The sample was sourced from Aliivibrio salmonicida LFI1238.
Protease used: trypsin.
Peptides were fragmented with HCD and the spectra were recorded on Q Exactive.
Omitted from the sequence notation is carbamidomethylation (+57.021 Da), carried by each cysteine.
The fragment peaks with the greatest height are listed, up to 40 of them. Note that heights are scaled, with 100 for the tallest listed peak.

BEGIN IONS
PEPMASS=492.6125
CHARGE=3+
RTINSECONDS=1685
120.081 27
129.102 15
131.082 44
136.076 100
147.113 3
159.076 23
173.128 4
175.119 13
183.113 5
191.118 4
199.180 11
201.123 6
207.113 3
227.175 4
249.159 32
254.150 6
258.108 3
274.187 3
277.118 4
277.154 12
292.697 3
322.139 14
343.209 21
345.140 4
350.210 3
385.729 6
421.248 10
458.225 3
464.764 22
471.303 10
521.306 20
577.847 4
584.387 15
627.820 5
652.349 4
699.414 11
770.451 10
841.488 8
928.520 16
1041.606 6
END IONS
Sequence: SAYILSAADLKPAR
Confidence in the match: very strong, 99%
Runners-up: none in contention
Chemical formula: C66H110N18O20
Calculated mass: 1474.8144 Da
Intensity explained: 85%
Bonds covered: 11 of 13
Order not shown by the fragments: S1-A2, P12-A13
Peak labels:
| m/z | ion |
|---|---|
| 136.08 | imm(Y) |
| 131.08 | a_2 |
| 249.16 | internal YI-CO |
| 159.08 | b_2 |
| 464.76 | y_9^2 |
| 343.21 | y_3 |
| 521.31 | y_10^2 |
| 928.52 | y_9 |
| 584.39 | y_5 |
| 322.14 | b_3 |
| 175.12 | y_1 |
| 277.15 | internal YI |
| 699.41 | y_6 |
| 199.18 | internal IL-CO |
| 421.25 | y_8^2 |
| 770.45 | y_7 |
| 471.30 | y_4 |
| 841.49 | y_8 |
| 385.73 | y_7^2 |
| 1041.61 | y_10 |
| 201.12 | internal LS |
| 183.11 | internal LS-H2O |
| 577.85 | y_11^2 |
| 227.18 | internal IL |
| 173.13 | internal LS-CO |
| 345.14 | internal SAAD |
| 292.70 | y_5^2 |
| 350.21 | y_6^2 |
| 258.11 | internal AAD |